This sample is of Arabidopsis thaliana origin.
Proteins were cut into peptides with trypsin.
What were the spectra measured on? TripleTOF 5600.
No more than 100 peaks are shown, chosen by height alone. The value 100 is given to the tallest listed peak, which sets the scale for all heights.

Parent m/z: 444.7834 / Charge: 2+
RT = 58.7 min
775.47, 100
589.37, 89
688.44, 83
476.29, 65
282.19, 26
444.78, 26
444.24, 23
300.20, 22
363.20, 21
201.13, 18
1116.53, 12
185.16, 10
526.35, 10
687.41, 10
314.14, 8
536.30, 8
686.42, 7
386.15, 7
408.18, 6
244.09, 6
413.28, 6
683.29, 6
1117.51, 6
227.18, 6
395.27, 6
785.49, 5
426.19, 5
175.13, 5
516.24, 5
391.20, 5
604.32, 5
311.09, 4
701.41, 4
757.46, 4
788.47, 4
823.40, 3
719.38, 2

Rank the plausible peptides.
ISVLLSTR (prob. 0.99)

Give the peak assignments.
[(201.13, "b2"), (282.19, "b3-H2O"), (363.20, "y3"), (395.27, "b4-H2O"), (413.28, "b4"), (444.78, "precursor(2+)"), (476.29, "y4"), (589.37, "y5"), (688.44, "y6"), (757.46, "y7-H2O"), (775.47, "y7")]

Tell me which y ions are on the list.
y3, y4, y5, y6 and y7.